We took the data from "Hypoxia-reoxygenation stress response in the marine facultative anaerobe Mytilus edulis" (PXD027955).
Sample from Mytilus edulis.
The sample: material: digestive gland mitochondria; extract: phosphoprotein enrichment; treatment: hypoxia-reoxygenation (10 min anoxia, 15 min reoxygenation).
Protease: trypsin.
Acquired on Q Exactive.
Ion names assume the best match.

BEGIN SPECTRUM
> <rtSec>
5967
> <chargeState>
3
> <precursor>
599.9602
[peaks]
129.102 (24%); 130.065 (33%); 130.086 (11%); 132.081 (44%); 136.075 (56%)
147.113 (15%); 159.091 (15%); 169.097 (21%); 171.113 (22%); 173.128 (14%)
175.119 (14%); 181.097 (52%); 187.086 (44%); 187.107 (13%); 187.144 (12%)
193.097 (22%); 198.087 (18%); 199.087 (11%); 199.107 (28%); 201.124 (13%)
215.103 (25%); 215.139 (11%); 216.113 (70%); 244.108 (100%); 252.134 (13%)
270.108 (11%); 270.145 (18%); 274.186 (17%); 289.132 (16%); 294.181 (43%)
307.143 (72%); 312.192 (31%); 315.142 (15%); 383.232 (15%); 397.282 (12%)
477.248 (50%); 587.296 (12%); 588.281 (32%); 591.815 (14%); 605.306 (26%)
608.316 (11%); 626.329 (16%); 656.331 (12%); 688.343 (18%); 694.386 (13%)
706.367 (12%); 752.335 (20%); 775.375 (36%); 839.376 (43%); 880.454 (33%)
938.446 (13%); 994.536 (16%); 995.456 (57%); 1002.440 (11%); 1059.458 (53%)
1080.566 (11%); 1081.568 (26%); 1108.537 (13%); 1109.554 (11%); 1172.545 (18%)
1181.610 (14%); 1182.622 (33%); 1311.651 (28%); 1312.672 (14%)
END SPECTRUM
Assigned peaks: y1 (147.11); y2 (307.14); y4 (477.25); y5 (605.31); y6 (752.34); y7 (839.38); y8 (1002.44); y9 (1059.46); y10 (1172.55); b2 (244.11); b3 (315.14); b6 (626.33); y1-H2O (129.10); y1-NH3 (130.09); y2-H2O (289.13); y5-NH3 (588.28); y6-CH4SO (688.34); y7-CH4SO (775.38); y9-CH4SO (995.46); y10-CH4SO (1108.54); b6-H2O (608.32); a2 (216.11); internal APT-H2O (252.13); internal APT (270.15); internal PTL-H2O (294.18); internal PTL (312.19); internal APTL (383.23); immonium Y (136.08); immonium W (159.09)
Rank 1: GWAPTLIGYSM[+15.9949]QGIC[+57.0215]K - very strong, 99%
Formula: C80H124N20O23S2; Backbone bonds with an ion: 11 of 15; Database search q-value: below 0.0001
Another precursor seems to contribute: VDATVETSLGEKYEVR (3+), giving y1 (175.12); b2 (215.10); y2 (274.19); y5 (694.39); y7 (880.45); y9 (1080.57); y10 (1181.61)